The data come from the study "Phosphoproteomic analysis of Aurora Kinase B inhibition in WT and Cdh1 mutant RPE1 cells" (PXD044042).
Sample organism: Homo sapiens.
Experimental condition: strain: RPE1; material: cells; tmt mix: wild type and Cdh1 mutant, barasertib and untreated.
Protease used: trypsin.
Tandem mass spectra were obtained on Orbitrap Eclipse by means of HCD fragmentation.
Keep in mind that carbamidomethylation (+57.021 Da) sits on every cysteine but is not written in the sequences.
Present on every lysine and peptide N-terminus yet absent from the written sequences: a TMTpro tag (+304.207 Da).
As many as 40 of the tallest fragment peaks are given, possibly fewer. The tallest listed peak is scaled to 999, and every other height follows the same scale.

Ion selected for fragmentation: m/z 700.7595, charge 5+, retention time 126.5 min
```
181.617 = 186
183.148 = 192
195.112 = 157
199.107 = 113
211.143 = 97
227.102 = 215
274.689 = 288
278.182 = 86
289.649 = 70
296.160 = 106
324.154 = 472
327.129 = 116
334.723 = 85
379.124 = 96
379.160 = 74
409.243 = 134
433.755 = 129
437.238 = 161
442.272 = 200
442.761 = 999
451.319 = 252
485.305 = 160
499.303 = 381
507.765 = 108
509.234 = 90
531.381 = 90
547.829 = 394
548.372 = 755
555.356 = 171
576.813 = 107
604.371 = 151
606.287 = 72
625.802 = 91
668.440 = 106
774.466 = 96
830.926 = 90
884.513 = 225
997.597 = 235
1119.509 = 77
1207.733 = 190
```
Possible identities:
* HLLTDLPLPPELPGGDLS[Phospho]PPDS[Phospho]PEPK	probable
Modifications: phosphorylation on S18 and phosphorylation on S22
Chemical formula: C140[13C]14H247N31[15N]4O52P2
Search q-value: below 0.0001
Protein's organism: Homo sapiens
Peak labels: 442.761 is b5^2, 548.372 is y2, 324.154 is int(PPE), 547.829 is b7^2, 499.303 is b6^2, 274.689 is y2^2, 451.319 is y1, 997.597 is b6, 884.513 is b5, 227.102 is int(PE), 442.272 is b1, 183.148 is int(LP-CO), 1207.733 is b8, 555.356 is b2, 437.238 is int(LPPE), 195.112 is int(PP), 604.371 is b8^2, 433.755 is b5-H2O^2, 327.129 is int(PGGD), 199.107 is int(PE-CO), 576.813 is y8-H3PO4^2, 668.440 is b3, 211.143 is int(LP), 774.466 is y4, 625.802 is y8^2, 278.182 is b2^2, 334.723 is b3^2